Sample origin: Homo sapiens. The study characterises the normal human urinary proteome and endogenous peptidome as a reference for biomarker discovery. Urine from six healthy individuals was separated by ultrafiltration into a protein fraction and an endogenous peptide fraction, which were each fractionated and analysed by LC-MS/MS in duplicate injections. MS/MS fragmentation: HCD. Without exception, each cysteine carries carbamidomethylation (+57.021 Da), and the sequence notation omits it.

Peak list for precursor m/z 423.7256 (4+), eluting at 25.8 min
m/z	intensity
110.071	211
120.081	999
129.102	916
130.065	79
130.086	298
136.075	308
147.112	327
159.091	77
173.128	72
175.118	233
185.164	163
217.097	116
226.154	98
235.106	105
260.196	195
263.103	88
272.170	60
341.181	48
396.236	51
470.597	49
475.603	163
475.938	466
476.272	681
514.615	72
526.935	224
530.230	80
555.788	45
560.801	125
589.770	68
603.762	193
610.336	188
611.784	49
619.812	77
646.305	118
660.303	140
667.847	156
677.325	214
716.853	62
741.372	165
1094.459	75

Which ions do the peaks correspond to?
147.11 y1 +K, 260.20 y2 +L, 619.81 y10++, 677.33 y11++ +D, 526.94 y13+++ +PK, 741.37 b7, 660.30 b11++, 716.85 b12++ +I, 129.10 y1-H2O, 130.09 y1-NH3, 341.18 int. PKD, 120.08 immonium F

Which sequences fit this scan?
1. LPKDEGTCRDFILK: very strong, 99%

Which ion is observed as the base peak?
The signal at m/z 120.081 is annotated immonium F: the immonium ion of phenylalanine.